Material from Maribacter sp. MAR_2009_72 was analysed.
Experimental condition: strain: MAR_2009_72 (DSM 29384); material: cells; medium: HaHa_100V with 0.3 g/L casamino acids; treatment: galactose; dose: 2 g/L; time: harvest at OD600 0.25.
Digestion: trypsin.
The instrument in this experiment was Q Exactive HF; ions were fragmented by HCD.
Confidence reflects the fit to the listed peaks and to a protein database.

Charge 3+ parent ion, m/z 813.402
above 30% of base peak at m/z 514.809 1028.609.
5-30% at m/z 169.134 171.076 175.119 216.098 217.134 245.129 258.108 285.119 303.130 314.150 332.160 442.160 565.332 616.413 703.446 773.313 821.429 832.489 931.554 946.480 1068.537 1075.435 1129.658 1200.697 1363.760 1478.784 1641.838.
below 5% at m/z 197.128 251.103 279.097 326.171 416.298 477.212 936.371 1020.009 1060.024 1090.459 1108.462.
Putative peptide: SGASPFSYYDYATPVESSILKR (0.99)
Chemical formula: C111H164N26O36
Calculated monoisotopic mass: 2437.1802 Da
Explained intensity: 94%
Annotation: 169.13 (internal-PV-CO) | 175.12 (y1) | 197.13 (internal-PV) | 216.10 (b3) | 217.13 (internal-PF-CO) | 245.13 (internal-PF) | 251.10 (internal-SY) | 279.10 (internal-YD) | 285.12 (b4-H2O) | 303.13 (b4) | 314.15 (internal-SPF-H2O) | 326.17 (internal-PVE) | 332.16 (internal-SPF) | 416.30 (y3) | 442.16 (internal-YYD) | 514.81 (y9++) | 565.33 (y10++) | 616.41 (y5) | 703.45 (y6) | 773.31 (internal-PFSYYD) | 821.43 (y14++) | 832.49 (y7) | 931.55 (y8) | 946.48 (y16++) | 1020.01 (y17++) | 1028.61 (y9) | 1060.02 (y18-NH3++) | 1068.54 (y18++) | 1075.44 (b10) | 1129.66 (y10) | 1200.70 (y11) | 1363.76 (y12) | 1478.78 (y13) | 1641.84 (y14)